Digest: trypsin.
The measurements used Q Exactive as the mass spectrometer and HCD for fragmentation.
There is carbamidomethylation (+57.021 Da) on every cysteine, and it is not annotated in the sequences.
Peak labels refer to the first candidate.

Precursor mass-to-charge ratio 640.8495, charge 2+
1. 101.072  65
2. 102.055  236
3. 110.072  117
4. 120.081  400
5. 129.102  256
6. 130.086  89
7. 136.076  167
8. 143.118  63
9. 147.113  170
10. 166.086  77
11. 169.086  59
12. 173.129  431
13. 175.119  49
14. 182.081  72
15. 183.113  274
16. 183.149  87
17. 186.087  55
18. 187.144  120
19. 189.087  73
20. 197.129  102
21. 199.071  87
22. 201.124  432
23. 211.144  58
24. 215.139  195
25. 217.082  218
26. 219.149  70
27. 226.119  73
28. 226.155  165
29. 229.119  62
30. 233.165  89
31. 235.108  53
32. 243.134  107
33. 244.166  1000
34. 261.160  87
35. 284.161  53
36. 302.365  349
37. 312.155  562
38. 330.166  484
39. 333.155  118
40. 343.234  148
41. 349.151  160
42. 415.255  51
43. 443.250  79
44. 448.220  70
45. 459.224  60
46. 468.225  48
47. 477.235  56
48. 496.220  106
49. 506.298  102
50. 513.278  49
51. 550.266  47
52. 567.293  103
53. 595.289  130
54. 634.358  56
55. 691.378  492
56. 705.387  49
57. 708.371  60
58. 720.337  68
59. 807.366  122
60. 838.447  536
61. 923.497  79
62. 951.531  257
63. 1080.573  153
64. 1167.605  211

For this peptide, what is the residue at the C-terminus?
Lysine [K].

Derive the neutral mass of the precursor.
1279.684 Da; that is (m/z − 1.00728) times 2.

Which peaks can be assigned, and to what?
147.11 y1
244.17 y2
343.23 y3
506.30 y4
634.36 y5
691.38 y6
838.45 y7
951.53 y8
1080.57 y9
1167.61 y10
201.12 b2
330.17 b3
443.25 b4
129.10 y1-H2O
130.09 y1-NH3
226.16 y2-H2O
183.11 b2-H2O
312.16 b3-H2O
173.13 a2
415.26 a4
186.09 internal GQ
189.09 internal SE-CO
197.13 internal VP
199.07 internal SE-H2O
215.14 internal EL-CO
217.08 internal SE
233.17 internal LF-CO
243.13 internal EL
261.16 internal LF
333.16 internal FGQ
349.15 internal GQY
448.22 internal GQYV
477.24 internal SELF
496.22 internal FGQY
101.07 imm Q
102.06 imm E
120.08 imm F
136.08 imm Y

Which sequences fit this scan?
ISELFGQYVPK
Chance of being right: 99%

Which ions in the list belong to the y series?
y1, y2, y3, y4, y5, y6, y7, y8, y9 and y10.

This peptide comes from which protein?
Adenylate/guanylate cyclase domain-containing protein (JBJ86_13180, A0AAN5PLJ1), residues 480 to 490; it is shared, with other genes numbering 3.

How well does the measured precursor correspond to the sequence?
A theoretical m/z of 640.8479 puts the error at +2.5 ppm.

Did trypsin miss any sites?
Count: 0.